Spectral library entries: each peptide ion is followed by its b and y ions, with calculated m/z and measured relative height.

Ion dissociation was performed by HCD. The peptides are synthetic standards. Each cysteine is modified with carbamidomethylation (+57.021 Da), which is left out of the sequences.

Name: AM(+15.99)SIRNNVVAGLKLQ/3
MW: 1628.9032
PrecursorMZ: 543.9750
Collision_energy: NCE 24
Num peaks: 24
147.076 5 y(1)
219.080 9 b(2)
260.160 2 y(2)
306.112 2 b(3)
315.203 6 y(6)++
364.737 10 y(7)++
388.255 7 y(3)
402.195 53 b(7)++
451.729 100 b(8)++
501.263 20 b(9)++
501.340 5 y(4)
536.782 6 b(10)++
558.361 47 y(5)
565.293 1 b(11)++
575.297 1 b(5)
606.365 3 y(11)++
629.398 97 y(6)
662.907 3 y(12)++
706.423 25 y(13)++
728.466 57 y(7)
742.424 2 b(14)++
803.383 18 b(7)
902.451 26 b(8)
1001.520 3 b(9)

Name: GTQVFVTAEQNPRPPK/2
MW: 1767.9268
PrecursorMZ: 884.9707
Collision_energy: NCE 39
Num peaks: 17
147.113 8 y(1)
159.076 10 b(2)
244.166 14 y(2)
287.135 49 b(3)
341.218 53 y(3)
386.203 25 b(4)
497.319 8 y(4)
533.272 12 b(5)
594.372 42 y(5)
708.415 23 y(6)
836.474 40 y(7)
965.516 26 y(8)
1036.553 38 y(9)
1137.601 100 y(10)
1236.670 56 y(11)
1383.738 65 y(12)
1482.806 11 y(13)

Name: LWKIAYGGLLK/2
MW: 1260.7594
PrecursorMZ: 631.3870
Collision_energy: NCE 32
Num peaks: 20
147.113 20 y(1)
260.197 14 y(2)
300.171 53 b(2)
373.281 4 y(3)
428.266 10 b(3)
430.302 5 y(4)
481.805 48 y(9)++
487.324 19 y(5)
541.350 23 b(4)
574.845 22 y(10)++
612.387 6 b(5)
650.387 32 y(6)
721.424 89 y(7)
775.450 2 b(6)
834.508 100 y(8)
889.493 5 b(8)
962.603 84 y(9)
1002.577 6 b(9)
1115.661 2 b(10)
1148.683 5 y(10)

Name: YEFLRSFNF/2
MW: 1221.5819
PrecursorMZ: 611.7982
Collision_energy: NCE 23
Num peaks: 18
166.086 29 y(1)
280.129 15 y(2)
293.113 65 b(2)
427.198 3 y(3)
440.182 13 b(3)
465.745 6 y(7)++
472.237 1 b(7)++
514.230 2 y(4)
529.259 26 b(8)++
553.266 4 b(4)
670.331 17 y(5)
709.367 9 b(5)
783.415 20 y(6)
796.399 4 b(6)
930.483 100 y(7)
943.467 25 b(7)
1057.510 36 b(8)
1059.526 20 y(8)

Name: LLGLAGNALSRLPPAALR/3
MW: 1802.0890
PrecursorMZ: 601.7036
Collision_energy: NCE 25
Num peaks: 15
227.175 15 b(2)
284.197 9 b(3)
312.695 2 y(6)++
397.281 2 b(4)
468.318 2 b(5)
527.330 2 y(5)
533.822 4 b(11)++
590.364 1 b(12)++
624.383 6 y(6)
639.886 2 y(12)++
668.396 22 y(13)++
703.915 39 y(14)++
760.457 5 y(15)++
788.968 100 y(16)++
845.510 8 y(17)++

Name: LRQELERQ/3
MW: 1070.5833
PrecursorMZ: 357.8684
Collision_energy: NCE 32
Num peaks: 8
147.076 14 y(1)
270.192 52 b(2)
303.178 52 y(2)
398.251 30 b(3)
432.220 100 y(3)
479.757 18 y(7)++
527.294 72 b(4)
545.304 29 y(4)

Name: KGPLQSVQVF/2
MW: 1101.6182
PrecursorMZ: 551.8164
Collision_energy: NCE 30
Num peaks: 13
166.086 74 y(1)
186.124 3 b(2)
265.155 30 y(2)
306.179 2 b(6)++
355.713 7 b(7)++
393.213 2 y(3)
419.743 13 b(8)++
469.277 5 b(9)++
524.319 8 b(5)
611.351 14 b(6)
710.420 46 b(7)
838.478 100 b(8)
937.547 33 b(9)

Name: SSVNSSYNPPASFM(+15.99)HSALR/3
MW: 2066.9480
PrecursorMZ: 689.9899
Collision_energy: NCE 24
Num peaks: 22
175.071 6 b(2)
175.119 2 y(1)
274.140 3 b(3)
388.183 6 b(4)
446.272 2 y(4)
475.215 3 b(5)
482.737 1 y(8)++
566.782 9 y(10)++
615.308 100 y(11)++
672.330 30 y(12)++
725.310 1 b(7)
730.366 1 y(6)
753.862 20 y(13)++
797.378 29 y(14)++
839.353 4 b(8)
840.894 29 y(15)++
897.915 46 y(16)++
947.449 7 y(17)++
964.467 1 y(8)
1035.504 1 y(9)
1132.557 6 y(10)
1229.609 8 y(11)

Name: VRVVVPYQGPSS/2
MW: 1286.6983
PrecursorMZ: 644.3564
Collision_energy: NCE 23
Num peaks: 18
256.177 1 b(2)
290.135 20 y(3)
347.156 29 y(4)
355.245 1 b(3)
454.314 8 b(4)
471.282 1 b(8)++
475.215 9 y(5)
499.793 5 b(9)++
548.319 3 b(10)++
553.382 100 b(5)
591.835 5 b(11)++
638.278 2 y(6)
650.435 2 b(6)
735.331 69 y(7)
813.498 11 b(7)
834.399 5 y(8)
941.557 31 b(8)
998.578 18 b(9)

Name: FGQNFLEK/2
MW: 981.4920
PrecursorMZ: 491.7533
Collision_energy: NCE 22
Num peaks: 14
147.113 33 y(1)
205.097 43 b(2)
276.155 45 y(2)
333.156 20 b(3)
389.239 24 y(3)
389.708 35 y(6)++
418.219 5 y(7)++
447.199 8 b(4)
536.308 19 y(4)
594.267 10 b(5)
650.351 55 y(5)
707.351 13 b(6)
778.409 43 y(6)
835.431 100 y(7)

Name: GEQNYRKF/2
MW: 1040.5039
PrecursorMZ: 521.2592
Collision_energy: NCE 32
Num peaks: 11
166.086 21 y(1)
187.071 50 b(2)
294.181 16 y(2)
315.130 9 b(3)
428.227 31 y(6)++
450.282 23 y(3)
492.749 24 y(7)++
613.346 49 y(4)
727.389 100 y(5)
748.337 13 b(6)
855.447 77 y(6)

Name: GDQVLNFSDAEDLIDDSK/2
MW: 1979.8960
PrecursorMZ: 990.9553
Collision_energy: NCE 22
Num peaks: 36
147.113 5 y(1)
173.056 2 b(2)
234.145 14 y(2)
301.114 47 b(3)
349.172 11 y(3)
400.183 67 b(4)
464.199 64 y(4)
513.267 56 b(5)
577.283 24 y(5)
627.310 21 b(6)
690.367 13 y(6)
734.826 1 y(13)++
774.378 36 b(7)
791.368 6 y(14)++
805.394 22 y(7)
840.902 8 y(15)++
861.410 8 b(8)
904.931 11 y(16)++
934.436 17 y(8)
962.445 1 y(17)++
976.437 7 b(9)
1005.474 20 y(9)
1047.474 6 b(10)
1120.500 29 y(10)
1176.517 7 b(11)
1207.532 100 y(11)
1291.544 4 b(12)
1354.601 58 y(12)
1404.628 8 b(13)
1468.644 87 y(13)
1517.712 18 b(14)
1581.728 54 y(14)
1632.739 4 b(15)
1680.796 7 y(15)
1747.766 4 b(16)
1834.798 2 b(17)

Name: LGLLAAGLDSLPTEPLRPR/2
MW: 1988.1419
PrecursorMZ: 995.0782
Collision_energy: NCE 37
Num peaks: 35
171.113 15 b(2)
175.119 15 y(1)
272.172 34 y(2)
284.197 92 b(3)
397.281 10 b(4)
468.318 14 b(5)
539.355 8 b(6)
539.822 6 y(9)++
583.338 100 y(10)++
596.377 21 b(7)
638.410 58 y(5)
640.852 6 y(11)++
697.394 4 y(12)++
709.461 4 b(8)
725.904 7 y(13)++
761.423 8 y(14)++
767.452 4 y(6)
796.941 10 y(15)++
824.488 9 b(9)
853.483 10 y(16)++
868.500 4 y(7)
910.025 3 y(17)++
911.520 4 b(10)
938.536 6 y(18)++
965.553 43 y(8)
1078.637 5 y(9)
1121.656 2 b(12)
1165.669 35 y(10)
1280.696 9 y(11)
1351.747 2 b(14)
1393.780 2 y(12)
1450.801 12 y(13)
1521.838 8 y(14)
1592.875 6 y(15)
1717.985 3 b(17)

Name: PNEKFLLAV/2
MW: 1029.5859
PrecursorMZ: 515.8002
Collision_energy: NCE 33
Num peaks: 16
118.086 88 y(1)
189.123 100 y(2)
212.103 41 b(2)
302.207 5 y(3)
341.146 45 b(3)
365.200 18 b(6)++
421.742 9 b(7)++
457.261 11 b(8)++
469.241 39 b(4)
616.309 46 b(5)
690.455 6 y(6)
729.393 79 b(6)
819.497 7 y(7)
842.477 46 b(7)
913.514 24 b(8)
933.540 14 y(8)